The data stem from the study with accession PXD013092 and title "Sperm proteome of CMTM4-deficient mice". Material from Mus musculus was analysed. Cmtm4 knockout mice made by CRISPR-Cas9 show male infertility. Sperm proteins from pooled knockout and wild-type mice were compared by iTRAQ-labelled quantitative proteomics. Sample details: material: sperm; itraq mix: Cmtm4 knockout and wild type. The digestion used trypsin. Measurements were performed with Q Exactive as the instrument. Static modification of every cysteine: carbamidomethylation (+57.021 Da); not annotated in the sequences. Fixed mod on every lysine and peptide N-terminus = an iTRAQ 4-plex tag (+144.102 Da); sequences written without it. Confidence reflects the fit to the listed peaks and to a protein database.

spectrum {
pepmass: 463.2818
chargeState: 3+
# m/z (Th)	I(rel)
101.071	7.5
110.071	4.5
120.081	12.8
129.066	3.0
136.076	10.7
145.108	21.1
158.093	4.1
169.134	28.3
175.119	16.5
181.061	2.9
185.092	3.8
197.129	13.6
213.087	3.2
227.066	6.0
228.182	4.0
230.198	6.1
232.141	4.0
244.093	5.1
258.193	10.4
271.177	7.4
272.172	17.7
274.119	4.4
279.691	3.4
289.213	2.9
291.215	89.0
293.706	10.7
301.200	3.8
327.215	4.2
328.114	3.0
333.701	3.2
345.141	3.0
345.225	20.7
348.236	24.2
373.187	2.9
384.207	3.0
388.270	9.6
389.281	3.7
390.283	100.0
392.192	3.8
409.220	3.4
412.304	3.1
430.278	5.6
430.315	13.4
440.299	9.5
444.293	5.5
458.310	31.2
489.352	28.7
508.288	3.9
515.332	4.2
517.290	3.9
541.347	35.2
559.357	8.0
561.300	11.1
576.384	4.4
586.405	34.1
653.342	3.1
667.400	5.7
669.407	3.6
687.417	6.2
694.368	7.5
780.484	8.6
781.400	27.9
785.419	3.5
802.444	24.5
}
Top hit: LSLTQDPVVK [probable]
PTMs: only the fixed ones | Chemical formula: C57[13C]6H110N14[15N]2O18 | Calculated mass: 1386.8326 Da | Mass error: -6.5 ppm | Explained intensity: 67% | Bonds covered: 9 of 9 | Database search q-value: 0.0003 | Order taken from the database: none
Peaks accounted for:
291.215 → y1+
390.283 → y2+
489.352 → y3+
586.405 → y4+
293.706 → y4++
258.193 → b1+
345.225 → b2+
458.310 → b3+
559.357 → b4+
687.417 → b5+
802.444 → b6+
327.215 → b2-H2O+
440.299 → b3-H2O+
541.347 → b4-H2O+
669.407 → b5-H2O+
785.419 → b6-NH3+
230.198 → a1+
430.315 → a3+
169.134 → PV-CO internal
185.092 → DP-CO internal
197.129 → PV internal
213.087 → DP internal
244.093 → QD internal
345.141 → TQD internal
101.071 → immonium Q
145.108 → intact tag